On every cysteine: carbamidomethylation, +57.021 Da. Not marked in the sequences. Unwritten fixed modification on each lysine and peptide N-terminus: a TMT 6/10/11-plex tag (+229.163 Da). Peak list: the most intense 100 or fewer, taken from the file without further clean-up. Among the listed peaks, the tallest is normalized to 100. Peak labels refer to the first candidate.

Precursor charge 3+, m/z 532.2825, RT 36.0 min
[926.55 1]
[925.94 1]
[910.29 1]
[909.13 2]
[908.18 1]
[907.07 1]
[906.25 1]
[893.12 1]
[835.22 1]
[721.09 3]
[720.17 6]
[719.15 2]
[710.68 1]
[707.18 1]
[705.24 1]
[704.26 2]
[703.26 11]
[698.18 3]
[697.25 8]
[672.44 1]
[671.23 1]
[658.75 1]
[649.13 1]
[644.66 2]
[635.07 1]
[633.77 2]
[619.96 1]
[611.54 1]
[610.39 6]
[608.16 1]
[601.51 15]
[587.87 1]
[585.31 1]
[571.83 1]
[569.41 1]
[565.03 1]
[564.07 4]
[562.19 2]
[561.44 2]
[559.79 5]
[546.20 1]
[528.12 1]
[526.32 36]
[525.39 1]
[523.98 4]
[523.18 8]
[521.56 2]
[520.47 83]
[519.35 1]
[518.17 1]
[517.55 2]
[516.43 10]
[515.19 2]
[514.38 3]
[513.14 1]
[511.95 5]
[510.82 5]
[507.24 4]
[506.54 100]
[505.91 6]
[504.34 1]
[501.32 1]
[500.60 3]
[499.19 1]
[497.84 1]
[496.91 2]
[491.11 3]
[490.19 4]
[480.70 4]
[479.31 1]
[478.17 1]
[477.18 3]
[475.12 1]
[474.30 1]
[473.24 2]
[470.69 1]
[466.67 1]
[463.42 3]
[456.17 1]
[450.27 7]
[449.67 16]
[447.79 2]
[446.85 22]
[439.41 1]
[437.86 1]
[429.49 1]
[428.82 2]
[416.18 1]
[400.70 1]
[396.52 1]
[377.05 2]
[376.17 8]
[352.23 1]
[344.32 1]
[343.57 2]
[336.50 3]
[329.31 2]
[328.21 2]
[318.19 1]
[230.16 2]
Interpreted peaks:
y1 +K: 376.17
y2 +T: 477.18
y6++: 446.85
b4: 703.26
b6++ +PC: 480.70
b7++ +A: 516.43
b9++ +ST: 610.39
b7-H2O++: 507.24
b9-H2O++: 601.51
parent-H2O+++: 526.32
y1 iso1: 377.05
y2 iso1: 478.17
b4 iso1: 704.26
Best candidate: ACIEPCASTK
Conf.: very high, 99%
Alternatives: -
Theoretical neutral mass: 1593.8260 Da | Share of listed intensity explained: 26% | Bonds covered: 5 of 9 | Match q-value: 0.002 | Protein: Protocadherin 17 (Pcdh17, Q5HZI5) | Residues: 1040-1049 | Organism: Mus musculus | Measured neutral mass: 1593.826 Da

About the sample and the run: The sample comes from Mus musculus. The enzyme used for digestion was trypsin. Spectra were acquired by CID fragmentation. Fragment masses are of low resolution, good to about 0.5 m/z.